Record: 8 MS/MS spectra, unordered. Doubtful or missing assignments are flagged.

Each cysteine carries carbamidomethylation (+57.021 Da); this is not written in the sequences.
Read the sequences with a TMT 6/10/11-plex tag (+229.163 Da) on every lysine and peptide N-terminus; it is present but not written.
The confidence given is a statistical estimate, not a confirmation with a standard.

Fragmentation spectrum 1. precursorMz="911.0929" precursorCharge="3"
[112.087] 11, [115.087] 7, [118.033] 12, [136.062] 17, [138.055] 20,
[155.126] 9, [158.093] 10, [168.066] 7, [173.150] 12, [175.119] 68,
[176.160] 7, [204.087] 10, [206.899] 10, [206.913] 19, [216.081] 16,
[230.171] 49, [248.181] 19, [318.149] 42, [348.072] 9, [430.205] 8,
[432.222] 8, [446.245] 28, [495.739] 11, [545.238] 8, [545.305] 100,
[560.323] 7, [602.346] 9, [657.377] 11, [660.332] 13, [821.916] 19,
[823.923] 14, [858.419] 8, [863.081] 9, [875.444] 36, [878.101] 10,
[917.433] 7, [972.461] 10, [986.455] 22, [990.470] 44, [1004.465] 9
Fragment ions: no ion series assigned
Leading candidate: no peptide assigned

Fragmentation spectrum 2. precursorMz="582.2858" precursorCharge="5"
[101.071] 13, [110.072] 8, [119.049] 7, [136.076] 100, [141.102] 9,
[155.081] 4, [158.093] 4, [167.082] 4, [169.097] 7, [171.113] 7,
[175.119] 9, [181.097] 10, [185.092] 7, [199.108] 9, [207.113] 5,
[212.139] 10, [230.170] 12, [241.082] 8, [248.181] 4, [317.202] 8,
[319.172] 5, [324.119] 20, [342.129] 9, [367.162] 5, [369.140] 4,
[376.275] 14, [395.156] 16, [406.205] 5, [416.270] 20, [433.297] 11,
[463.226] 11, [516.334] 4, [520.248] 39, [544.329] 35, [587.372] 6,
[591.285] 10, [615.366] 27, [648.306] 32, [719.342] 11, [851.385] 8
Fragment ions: no ion series assigned
Leading candidate: not identified

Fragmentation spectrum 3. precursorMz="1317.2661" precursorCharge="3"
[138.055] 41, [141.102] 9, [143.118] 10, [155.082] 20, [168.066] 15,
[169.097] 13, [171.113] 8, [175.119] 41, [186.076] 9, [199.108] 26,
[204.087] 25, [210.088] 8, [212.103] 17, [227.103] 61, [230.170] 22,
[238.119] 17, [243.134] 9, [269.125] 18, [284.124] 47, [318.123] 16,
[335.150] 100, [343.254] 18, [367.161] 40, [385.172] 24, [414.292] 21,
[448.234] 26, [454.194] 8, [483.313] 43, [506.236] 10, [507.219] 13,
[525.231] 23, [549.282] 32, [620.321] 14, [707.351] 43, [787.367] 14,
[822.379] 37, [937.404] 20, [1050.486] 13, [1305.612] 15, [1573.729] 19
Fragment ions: no ion series assigned
Leading candidate: unidentified

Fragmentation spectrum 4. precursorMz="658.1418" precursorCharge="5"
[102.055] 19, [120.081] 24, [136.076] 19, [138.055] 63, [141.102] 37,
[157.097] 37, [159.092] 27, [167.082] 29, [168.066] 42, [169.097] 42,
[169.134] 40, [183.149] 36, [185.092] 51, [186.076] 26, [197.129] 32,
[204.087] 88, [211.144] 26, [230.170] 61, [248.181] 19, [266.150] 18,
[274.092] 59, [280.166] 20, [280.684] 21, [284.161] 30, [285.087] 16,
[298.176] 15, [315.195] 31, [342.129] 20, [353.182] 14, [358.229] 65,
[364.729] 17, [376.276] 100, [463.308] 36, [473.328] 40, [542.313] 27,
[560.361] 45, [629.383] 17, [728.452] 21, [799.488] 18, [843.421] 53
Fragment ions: no ion series assigned
Leading candidate: no peptide assigned

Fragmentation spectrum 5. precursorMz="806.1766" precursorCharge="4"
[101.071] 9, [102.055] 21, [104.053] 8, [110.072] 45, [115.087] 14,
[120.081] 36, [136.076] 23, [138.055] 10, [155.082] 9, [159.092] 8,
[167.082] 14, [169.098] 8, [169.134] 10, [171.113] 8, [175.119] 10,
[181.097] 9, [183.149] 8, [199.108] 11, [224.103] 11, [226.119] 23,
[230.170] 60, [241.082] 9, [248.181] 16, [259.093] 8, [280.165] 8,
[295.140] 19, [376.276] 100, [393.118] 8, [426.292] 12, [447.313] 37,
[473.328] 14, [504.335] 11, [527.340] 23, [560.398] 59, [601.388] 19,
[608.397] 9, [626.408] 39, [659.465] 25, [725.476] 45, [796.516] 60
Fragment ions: no ion series assigned
Leading candidate: none found

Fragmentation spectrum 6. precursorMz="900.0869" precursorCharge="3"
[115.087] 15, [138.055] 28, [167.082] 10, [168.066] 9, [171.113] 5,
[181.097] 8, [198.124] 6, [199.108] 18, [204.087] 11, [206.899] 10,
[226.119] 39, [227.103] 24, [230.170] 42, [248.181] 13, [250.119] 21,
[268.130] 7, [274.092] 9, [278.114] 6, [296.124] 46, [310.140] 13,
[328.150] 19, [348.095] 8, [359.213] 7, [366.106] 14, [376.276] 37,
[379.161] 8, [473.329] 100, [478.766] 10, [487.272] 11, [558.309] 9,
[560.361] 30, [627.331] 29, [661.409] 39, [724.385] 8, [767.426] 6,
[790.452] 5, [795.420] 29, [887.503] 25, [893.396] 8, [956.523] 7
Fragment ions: no ion series assigned
Leading candidate: none found

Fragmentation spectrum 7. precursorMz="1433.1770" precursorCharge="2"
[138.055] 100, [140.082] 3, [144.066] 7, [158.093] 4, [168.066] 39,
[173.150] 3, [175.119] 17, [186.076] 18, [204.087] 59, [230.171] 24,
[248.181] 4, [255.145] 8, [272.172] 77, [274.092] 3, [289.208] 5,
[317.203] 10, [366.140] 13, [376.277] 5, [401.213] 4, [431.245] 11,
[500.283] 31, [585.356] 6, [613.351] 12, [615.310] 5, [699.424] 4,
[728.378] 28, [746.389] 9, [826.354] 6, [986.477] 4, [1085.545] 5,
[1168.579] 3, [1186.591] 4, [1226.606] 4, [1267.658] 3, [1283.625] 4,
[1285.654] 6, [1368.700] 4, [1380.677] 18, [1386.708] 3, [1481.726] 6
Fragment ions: no ion series assigned
Leading candidate: no peptide assigned

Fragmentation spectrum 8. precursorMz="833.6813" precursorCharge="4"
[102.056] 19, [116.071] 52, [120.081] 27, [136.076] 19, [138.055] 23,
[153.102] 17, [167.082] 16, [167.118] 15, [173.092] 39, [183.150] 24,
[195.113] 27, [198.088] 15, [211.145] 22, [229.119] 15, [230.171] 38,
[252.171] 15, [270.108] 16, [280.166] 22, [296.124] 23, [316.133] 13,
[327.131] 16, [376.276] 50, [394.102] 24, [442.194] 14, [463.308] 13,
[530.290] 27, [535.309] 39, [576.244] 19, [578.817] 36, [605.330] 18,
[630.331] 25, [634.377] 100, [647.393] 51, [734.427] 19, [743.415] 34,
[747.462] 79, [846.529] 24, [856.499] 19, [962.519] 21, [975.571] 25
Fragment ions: no ion series assigned
Leading candidate: no confident match

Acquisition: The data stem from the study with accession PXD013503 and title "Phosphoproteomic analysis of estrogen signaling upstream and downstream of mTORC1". Sampled organism(s): Homo sapiens. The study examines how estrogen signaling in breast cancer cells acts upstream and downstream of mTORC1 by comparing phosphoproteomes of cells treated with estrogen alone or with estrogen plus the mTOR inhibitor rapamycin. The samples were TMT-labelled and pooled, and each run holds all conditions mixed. Cells digested with trypsin, TMT-labelled, phosphopeptide-enriched and fractionated; LC-MS/MS on a Q Exactive. Acquisition instrument: Q Exactive.